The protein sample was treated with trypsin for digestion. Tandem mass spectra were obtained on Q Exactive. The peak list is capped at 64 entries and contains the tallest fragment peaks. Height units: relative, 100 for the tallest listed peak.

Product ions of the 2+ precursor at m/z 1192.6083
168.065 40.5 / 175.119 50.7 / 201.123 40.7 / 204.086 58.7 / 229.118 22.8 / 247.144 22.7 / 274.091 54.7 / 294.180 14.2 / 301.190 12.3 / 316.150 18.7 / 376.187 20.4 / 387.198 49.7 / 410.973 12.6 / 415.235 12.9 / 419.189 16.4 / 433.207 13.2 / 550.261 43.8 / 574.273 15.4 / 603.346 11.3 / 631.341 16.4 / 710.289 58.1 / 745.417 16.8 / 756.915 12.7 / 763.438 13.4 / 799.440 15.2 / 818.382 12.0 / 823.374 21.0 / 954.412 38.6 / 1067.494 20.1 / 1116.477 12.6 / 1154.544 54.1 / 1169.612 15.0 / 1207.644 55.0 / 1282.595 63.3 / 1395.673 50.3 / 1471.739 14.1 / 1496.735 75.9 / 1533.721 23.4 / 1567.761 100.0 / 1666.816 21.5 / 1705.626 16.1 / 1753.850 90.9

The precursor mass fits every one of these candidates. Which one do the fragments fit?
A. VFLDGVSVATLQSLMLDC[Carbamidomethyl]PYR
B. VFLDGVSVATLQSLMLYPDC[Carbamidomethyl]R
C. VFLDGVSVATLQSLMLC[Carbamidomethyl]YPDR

The answer is C. Series b and y, matched ions: 14 for A, 14 for B and 16 for C.

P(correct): 99%
Assigned peaks: 1567.761 [y13], 1753.850 [y15], 1496.735 [y12], 1282.595 [y10], 710.289 [y5], 1154.544 [y9], 175.119 [y1], 1395.673 [y11], 387.198 [y3], 550.261 [y4], 201.123 [internal SL], 954.412 [y7], 229.118 [internal LD], 247.144 [b2], 1666.816 [y14], 823.374 [y6], 376.187 [internal FLD], 1067.494 [y8], 631.341 [b6], 799.440 [b8-H2O], 433.207 [internal FLDG], 603.346 [a6]